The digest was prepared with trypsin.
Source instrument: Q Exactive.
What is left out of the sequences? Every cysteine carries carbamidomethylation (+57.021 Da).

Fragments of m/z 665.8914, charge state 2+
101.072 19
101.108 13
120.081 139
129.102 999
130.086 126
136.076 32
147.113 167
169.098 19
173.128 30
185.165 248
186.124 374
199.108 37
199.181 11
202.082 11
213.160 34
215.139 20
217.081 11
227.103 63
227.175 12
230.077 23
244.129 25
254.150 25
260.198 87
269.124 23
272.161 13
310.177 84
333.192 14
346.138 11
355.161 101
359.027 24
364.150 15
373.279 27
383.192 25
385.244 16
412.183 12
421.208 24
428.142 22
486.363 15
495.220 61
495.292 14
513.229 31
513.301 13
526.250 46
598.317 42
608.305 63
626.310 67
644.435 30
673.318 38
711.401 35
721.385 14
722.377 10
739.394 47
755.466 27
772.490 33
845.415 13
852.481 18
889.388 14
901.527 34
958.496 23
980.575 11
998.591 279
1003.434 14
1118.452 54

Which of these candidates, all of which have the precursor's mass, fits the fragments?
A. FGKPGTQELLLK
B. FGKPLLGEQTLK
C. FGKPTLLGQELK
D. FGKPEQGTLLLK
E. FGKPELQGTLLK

D, i.e. FGKPEQGTLLLK. Series b and y, matched ions: 9 for A, 5 for B, 5 for C, 11 for D and 8 for E.

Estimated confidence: 0.99
Identified fragments:
ion	m/z
Q immonium	101.072
K immonium	101.108
F immonium	120.081
y1-H2O	129.102
y1-NH3	130.086
y1	147.113
int(GTL-H2O)	254.150
y2	260.198
int(GTL)	272.161
b3	333.192
int(PEQ)	355.161
y3	373.279
int(GTLL)	385.244
int(PEQG)	412.183
y4	486.363
int(PEQGT)	513.229
int(PEQGTL)	626.310
y6	644.435
y7-NH3	755.466
y7	772.490
b8	845.415
y8	901.527
b9	958.496
y9-H2O	980.575
y9	998.591
Probably co-isolated: LVDNSEFSEYK (2+), giving b2 213.160, y2 310.177, y4 526.250, y5 673.318, y7 889.388, y8 1003.434